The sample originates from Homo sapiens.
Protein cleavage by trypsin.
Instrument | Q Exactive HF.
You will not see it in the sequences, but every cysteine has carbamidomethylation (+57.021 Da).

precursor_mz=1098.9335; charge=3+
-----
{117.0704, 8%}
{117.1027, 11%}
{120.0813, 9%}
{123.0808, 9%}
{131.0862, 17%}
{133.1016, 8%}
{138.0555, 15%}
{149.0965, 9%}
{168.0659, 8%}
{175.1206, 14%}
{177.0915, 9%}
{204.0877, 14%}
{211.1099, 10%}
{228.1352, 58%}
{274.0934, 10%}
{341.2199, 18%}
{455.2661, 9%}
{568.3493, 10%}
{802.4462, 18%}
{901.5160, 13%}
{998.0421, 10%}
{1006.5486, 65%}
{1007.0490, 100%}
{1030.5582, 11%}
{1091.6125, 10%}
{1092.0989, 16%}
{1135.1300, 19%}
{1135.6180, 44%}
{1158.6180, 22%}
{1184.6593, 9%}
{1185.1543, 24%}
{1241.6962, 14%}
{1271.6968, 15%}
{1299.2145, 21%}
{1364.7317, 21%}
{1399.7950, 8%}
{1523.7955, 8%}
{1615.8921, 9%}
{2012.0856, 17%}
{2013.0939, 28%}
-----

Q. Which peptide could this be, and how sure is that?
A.
* VQLNLMDLVSGIPATQSQKIQEVGEITNLR [99%]

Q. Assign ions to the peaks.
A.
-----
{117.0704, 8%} ?
{117.1027, 11%} ?
{120.0813, 9%} ?
{123.0808, 9%} ?
{131.0862, 17%} ?
{133.1016, 8%} ?
{138.0555, 15%} ?
{149.0965, 9%} ?
{168.0659, 8%} ?
{175.1206, 14%} y1
{177.0915, 9%} ?
{204.0877, 14%} ?
{211.1099, 10%} b2-NH3
{228.1352, 58%} b2
{274.0934, 10%} ?
{341.2199, 18%} b3
{455.2661, 9%} b4
{568.3493, 10%} b5
{802.4462, 18%} y7
{901.5160, 13%} y8
{998.0421, 10%} y18-NH3^2+
{1006.5486, 65%} y18^2+
{1007.0490, 100%} y18^2+ isotope
{1030.5582, 11%} y9
{1091.6125, 10%} y20^2+
{1092.0989, 16%} ?
{1135.1300, 19%} y21^2+
{1135.6180, 44%} ?
{1158.6180, 22%} y10
{1184.6593, 9%} y22^2+
{1185.1543, 24%} y22^2+ isotope
{1241.6962, 14%} ?
{1271.6968, 15%} y11
{1299.2145, 21%} ?
{1364.7317, 21%} ?
{1399.7950, 8%} y12
{1523.7955, 8%} ?
{1615.8921, 9%} ?
{2012.0856, 17%} y18
{2013.0939, 28%} y18 isotope
-----

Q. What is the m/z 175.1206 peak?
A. That's y1 at m/z 175.1206, in other words the last residue (R), charge 1+.